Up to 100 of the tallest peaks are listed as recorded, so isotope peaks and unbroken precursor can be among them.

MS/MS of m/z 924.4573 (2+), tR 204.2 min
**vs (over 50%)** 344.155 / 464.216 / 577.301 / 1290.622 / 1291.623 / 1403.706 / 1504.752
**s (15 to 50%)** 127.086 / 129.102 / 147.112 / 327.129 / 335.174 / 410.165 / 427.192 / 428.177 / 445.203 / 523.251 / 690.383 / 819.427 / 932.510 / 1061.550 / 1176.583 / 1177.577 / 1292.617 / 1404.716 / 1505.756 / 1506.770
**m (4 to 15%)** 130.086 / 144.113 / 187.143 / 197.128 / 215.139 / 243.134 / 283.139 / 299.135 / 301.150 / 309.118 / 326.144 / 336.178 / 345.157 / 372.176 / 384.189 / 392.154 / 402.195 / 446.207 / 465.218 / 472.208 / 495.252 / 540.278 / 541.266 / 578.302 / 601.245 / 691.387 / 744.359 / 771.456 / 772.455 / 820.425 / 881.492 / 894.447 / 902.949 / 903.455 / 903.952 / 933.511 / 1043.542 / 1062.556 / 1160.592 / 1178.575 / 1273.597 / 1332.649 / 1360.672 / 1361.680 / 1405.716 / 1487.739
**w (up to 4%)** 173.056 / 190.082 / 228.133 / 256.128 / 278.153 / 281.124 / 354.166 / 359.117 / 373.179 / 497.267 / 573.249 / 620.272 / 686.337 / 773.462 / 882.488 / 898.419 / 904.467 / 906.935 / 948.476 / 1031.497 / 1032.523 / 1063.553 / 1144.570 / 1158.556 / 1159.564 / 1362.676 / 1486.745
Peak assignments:
y1-H2O	129.102
y1-NH3	130.086
y1	147.112
b2	173.056
internal TL-CO	187.143
internal TL-H2O	197.128
internal TL	215.139
internal LN	228.133
internal EL	243.134
y2	278.153
b3-H2O	326.144
b3-NH3	327.129
y3	335.174
y3 iso1	336.178
b3	344.155
b3 iso1	345.157
internal ELE-H2O	354.166
internal NDE	359.117
internal ELE	372.176
internal ELE iso1	373.179
b4-H2O	427.192
b4-NH3	428.177
b4	445.203
y4-H2O	446.207
y4	464.216
y4 iso1	465.218
b5-H2O	540.278
y5	577.301
y5 iso1	578.302
y6	690.383
y6 iso1	691.387
y13-NH3++	744.359
y7	819.427
y7 iso1	820.425
y8	932.510
y8 iso1	933.511
y9-H2O	1043.542
y9	1061.550
y9 iso1	1062.556
y9 iso2	1063.553
y10	1176.583
y10 iso1	1177.577
y10 iso2	1178.575
y11-NH3	1273.597
y11	1290.622
y11 iso1	1291.623
y11 iso2	1292.617
y12	1403.706
y12 iso1	1404.716
y12 iso2	1405.716
y13-H2O	1486.745
y13-NH3	1487.739
y13	1504.752
y13 iso1	1505.756
y13 iso2	1506.770
Putative peptide: DGK(carb)TLNDELEIIEGMK
Confidence: moderate, 65%
Other contenders: (carb)-DGKTLNDELEIIEGMK (very low, 30%)
The fragments leave the site open.
Protein: 60 kDa heat shock protein, mitochondrial (HSPD1, P10809)
Taxon: Homo sapiens
Neutral mass: 1846.900 Da

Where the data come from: Taxonomy: Homo sapiens. Recorded for this sample: strain: LoVo. Cleavage enzyme: trypsin. Fragmentation used: HCD.